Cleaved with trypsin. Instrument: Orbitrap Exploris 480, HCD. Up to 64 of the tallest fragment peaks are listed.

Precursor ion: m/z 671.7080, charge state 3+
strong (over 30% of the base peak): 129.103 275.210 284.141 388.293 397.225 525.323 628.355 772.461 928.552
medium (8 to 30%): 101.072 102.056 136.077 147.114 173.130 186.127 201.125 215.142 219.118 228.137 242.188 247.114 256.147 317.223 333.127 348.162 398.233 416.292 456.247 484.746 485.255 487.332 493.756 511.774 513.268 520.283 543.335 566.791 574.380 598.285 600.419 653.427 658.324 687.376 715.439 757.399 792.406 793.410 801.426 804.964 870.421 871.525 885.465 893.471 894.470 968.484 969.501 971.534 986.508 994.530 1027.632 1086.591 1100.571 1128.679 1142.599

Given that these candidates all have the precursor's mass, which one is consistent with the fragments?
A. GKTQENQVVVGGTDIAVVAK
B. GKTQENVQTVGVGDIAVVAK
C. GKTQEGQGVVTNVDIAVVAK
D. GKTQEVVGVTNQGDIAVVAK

Choose B, GKTQENVQTVGVGDIAVVAK. The b and y ions that match come to 9 for A, 17 for B, 9 for C and 8 for D.

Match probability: 99%
Peak identities: y10 at 928.55, b4-H2O at 397.23, y1-H2O at 129.10, y8 at 772.46, b9-H2O at 968.48, b9-H2O++ at 484.75, y9 at 871.53, b7 at 757.40, b11 at 1142.60, b9++ at 493.76, b9 at 986.51, y1 at 147.11, b2 at 186.13, imm Q at 101.07, y2-NH3 at 201.13, b8 at 885.47, y3 at 317.22, y12 at 1128.68, y7 at 715.44, imm E at 102.06, VQ internal at 228.14, y4 at 416.29, b6 at 658.32, y11 at 1027.63, y5 at 487.33, y6 at 600.42
Probably co-isolated: ELEGLNPENLKS/2 at m/z 671.85, with y6 at 687.38, y7 at 801.43, y9 at 971.53, y10 at 1100.57